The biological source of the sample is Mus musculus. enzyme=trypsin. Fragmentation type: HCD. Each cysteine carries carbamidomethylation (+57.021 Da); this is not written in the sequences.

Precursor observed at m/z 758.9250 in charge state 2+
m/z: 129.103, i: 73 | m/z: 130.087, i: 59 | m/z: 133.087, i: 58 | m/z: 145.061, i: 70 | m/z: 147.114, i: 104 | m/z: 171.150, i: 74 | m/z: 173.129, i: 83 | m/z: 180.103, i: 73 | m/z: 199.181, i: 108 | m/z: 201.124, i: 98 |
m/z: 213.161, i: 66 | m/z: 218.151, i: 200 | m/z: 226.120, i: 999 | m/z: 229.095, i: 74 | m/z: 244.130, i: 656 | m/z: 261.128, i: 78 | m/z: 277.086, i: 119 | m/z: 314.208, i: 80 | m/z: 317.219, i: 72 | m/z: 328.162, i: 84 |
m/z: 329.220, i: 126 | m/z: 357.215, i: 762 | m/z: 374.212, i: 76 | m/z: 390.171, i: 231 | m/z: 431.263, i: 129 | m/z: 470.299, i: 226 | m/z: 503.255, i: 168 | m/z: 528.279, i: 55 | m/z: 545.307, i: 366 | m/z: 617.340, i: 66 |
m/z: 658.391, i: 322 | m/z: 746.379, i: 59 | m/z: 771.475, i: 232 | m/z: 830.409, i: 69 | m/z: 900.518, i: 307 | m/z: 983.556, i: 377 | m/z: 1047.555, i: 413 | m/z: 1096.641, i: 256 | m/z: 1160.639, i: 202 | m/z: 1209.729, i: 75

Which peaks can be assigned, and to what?
147.114 is y(1) +K | 218.151 is y(2) +A | 317.219 is y(3) +V | 431.263 is y(4) +N | 545.307 is y(5) +N | 658.391 is y(6) +I | 771.475 is y(7) +L | 900.518 is y(8) +E | 1047.555 is y(9) +M[+15.9949] | 1160.639 is y(10) +I | 145.061 is b(1) +[+43.0058]-T | 244.130 is b(2) +V | 357.215 is b(3) +L | 470.299 is b(4) +I | 617.340 is b(5) +M[+15.9949] | 746.379 is b(6) +E | 129.103 is y(1)-H2O | 130.087 is y(1)-NH3 | 201.124 is y(2)-NH3 | 528.279 is y(5)-NH3 | 983.556 is y(9)-CH4SO | 1096.641 is y(10)-CH4SO | 1209.729 is y(11)-CH4SO | 226.120 is b(2)-H2O | 329.220 is a(3) | 213.161 is int VL | 229.095 is int NN | 261.128 is int IM[+15.9949] | 277.086 is int M[+15.9949]E | 328.162 is int NNV | 374.212 is int LIM[+15.9949] | 390.171 is int IM[+15.9949]E | 503.255 is int LIM[+15.9949]E

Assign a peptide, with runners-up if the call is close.
* [+43.0058]-TVLIM[+15.9949]ELINNVAK | fairly high